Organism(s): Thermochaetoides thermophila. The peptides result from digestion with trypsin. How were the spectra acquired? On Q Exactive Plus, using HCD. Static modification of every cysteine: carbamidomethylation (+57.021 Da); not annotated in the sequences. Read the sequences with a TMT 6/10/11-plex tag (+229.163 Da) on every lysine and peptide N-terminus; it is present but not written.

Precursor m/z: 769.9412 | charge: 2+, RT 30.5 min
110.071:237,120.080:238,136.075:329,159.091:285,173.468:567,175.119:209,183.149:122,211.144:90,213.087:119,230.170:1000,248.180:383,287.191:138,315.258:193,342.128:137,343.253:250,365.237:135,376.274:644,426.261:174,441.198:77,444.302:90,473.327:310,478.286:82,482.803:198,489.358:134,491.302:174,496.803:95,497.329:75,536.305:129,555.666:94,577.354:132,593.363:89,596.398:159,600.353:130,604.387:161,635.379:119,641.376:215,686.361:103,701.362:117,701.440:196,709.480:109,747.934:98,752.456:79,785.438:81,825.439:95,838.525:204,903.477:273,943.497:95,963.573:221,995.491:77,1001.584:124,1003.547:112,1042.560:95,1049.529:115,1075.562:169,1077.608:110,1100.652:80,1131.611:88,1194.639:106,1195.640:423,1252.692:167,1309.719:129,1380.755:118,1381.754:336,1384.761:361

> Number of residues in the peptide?
11 amino acid residues.

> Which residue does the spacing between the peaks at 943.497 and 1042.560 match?
gap=99.063; residue=valine (V); residue mass=99.068

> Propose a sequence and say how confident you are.
GPLVLEYVTYR, probability 0.99

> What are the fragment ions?
175.119 is y_1 | 701.362 is y_5 | 943.497 is y_7 | 1042.560 is y_8 | 1252.692 is y_10 | 287.191 is b_1 | 497.329 is b_3 | 596.398 is b_4 | 709.480 is b_5 | 838.525 is b_6 | 1001.584 is b_7 | 1100.652 is b_8 | 136.075 is Imm-Y | 230.170 is tag ion

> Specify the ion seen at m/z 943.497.
The ion y_7 accounts for m/z 943.497: the last 7 residues (LEYVTYR), charge 1+.

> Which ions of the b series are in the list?
b1, b3, b4, b5, b6, b7 and b8.

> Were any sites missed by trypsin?
There are none.

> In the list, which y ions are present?
y1, y5, y7, y8 and y10.